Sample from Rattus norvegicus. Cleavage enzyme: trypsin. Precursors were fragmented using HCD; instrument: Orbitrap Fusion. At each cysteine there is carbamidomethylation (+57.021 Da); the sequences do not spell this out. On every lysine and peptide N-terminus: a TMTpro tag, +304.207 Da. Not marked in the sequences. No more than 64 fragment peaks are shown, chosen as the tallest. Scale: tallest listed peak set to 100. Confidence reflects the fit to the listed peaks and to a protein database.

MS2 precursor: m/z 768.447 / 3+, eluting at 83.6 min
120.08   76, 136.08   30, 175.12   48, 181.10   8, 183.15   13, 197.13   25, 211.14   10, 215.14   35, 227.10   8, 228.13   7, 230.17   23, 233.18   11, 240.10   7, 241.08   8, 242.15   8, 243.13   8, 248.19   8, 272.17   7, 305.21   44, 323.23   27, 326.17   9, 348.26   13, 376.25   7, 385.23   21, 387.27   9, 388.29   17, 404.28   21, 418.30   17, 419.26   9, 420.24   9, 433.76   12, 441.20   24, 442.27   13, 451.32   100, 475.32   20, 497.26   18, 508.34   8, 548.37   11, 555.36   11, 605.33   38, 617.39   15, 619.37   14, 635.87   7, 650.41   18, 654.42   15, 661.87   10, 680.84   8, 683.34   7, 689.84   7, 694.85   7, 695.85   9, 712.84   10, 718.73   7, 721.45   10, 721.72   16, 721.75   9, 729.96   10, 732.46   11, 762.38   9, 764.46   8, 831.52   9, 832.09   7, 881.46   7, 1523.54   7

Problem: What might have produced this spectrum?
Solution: HLVDPIDDIFLAAQK
Probability correct: 99%
Lower-ranked matches: -

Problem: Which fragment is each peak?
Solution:
* 451.32 = y1
* 650.41 = y3
* 721.45 = y4
* 442.27 = b1
* 555.36 = b2
* 654.42 = b3
* 385.23 = b4++
* 433.76 = b5++
* 605.33 = b8++
* 661.87 = b9++
* 326.17 = int. DPI
* 441.20 = int. DPID
* 120.08 = immonium F
* 305.21 = intact tag

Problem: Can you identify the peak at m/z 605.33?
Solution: The ion b8++ gives the peak at m/z 605.33; it corresponds to the first 8 residues (HLVDPIDD), charge 2+.

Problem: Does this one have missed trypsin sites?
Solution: Zero.

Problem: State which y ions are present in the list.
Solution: y1, y3 and y4.